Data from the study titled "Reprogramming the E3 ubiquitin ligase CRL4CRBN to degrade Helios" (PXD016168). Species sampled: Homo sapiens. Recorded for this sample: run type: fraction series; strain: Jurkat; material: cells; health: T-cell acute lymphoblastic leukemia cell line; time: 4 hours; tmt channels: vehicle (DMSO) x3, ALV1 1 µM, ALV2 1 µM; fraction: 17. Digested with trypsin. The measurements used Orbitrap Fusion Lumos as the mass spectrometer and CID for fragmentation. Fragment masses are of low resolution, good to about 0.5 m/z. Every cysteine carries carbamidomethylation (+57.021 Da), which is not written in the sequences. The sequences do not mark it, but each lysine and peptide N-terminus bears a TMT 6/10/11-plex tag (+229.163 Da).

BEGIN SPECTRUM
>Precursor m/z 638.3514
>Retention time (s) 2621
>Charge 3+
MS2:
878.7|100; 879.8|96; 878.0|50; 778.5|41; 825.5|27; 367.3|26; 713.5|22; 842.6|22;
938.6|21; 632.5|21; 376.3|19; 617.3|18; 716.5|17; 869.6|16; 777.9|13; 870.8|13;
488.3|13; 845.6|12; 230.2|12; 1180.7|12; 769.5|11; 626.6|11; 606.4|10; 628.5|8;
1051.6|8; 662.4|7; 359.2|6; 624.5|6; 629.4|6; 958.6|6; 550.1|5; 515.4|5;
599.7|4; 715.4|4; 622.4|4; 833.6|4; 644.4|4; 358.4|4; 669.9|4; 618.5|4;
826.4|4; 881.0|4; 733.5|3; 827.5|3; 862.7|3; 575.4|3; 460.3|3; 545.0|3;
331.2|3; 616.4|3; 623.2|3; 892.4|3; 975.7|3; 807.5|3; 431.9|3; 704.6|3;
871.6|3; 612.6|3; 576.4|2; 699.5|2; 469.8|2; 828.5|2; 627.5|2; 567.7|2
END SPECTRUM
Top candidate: EESSYILESNRK 99%
Modifications: only the fixed ones; Theoretical neutral mass: 1912.0308 Da; Bond coverage: 9 of 11; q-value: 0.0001; Organism: Homo sapiens; Residues whose order the peaks leave open: S9-R11
Assignments: 331.2 [a1], 367.3 [y4(2+)], 376.3 [y1], 431.9 [y5(2+)], 460.3 [a2], 469.8 [b6(2+)], 488.3 [b2 or y6(2+)], 515.4 [y2-NH3], 545.0 [y7(2+)], 575.4 [b3], 626.6 [y8(2+)], 628.5 [y3-H2O], 632.5 [prec-H2O(3+)], 644.4 [b4-H2O], 662.4 [b4], 669.9 [y9(2+)], 713.5 [y10(2+)], 716.5 [y4-NH3], 733.5 [y4], 777.9 [y11(2+)], 807.5 [b5-H2O], 825.5 [b5], 826.4 [b5 isotope], 845.6 [y5-NH3], 862.7 [y5], 938.6 [b6], 958.6 [y6-NH3], 975.7 [y6], 1051.6 [b7], 1180.7 [b8]